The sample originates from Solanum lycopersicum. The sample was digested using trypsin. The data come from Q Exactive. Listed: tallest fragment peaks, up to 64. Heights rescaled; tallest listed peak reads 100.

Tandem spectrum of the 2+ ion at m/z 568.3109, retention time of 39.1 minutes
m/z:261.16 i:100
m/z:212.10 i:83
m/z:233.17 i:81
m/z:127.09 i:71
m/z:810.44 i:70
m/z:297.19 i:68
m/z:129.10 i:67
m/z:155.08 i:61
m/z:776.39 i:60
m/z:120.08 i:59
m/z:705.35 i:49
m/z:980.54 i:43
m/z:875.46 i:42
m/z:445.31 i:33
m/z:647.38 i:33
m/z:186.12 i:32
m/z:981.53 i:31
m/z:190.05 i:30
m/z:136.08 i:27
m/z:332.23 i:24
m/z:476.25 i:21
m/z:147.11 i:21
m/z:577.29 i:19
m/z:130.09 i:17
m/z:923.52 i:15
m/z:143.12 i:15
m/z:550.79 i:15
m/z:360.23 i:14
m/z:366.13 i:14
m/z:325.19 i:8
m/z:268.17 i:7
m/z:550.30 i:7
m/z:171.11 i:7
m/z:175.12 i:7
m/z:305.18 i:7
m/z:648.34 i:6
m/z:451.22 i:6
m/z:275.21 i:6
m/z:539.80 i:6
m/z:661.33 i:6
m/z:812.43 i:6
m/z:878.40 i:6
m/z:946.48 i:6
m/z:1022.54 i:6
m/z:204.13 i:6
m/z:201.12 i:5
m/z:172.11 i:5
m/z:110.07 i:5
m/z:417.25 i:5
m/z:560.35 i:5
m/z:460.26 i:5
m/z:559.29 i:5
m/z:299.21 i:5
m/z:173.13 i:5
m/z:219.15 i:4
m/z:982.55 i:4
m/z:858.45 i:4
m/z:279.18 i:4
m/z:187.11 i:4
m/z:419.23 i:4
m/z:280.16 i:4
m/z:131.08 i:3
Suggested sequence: IFVAGATGNTGK
Confidence: 0.99
Mods: none
Explained intensity: 46%
Backbone bonds with an ion: 11 of 11
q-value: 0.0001
Measured neutral mass: 1134.607 Da
Peak annotations:
120.08	imm F
129.10	y1-H2O
130.09	y1-NH3
147.11	y1
186.12	y2-H2O
187.11	y2-NH3
204.13	y2
233.17	a2
261.16	b2
305.18	y3
332.23	a3
360.23	b3
419.23	y4
476.25	y5
577.29	y6
648.34	y7
705.35	y8
776.39	y9
875.46	y10
1022.54	y11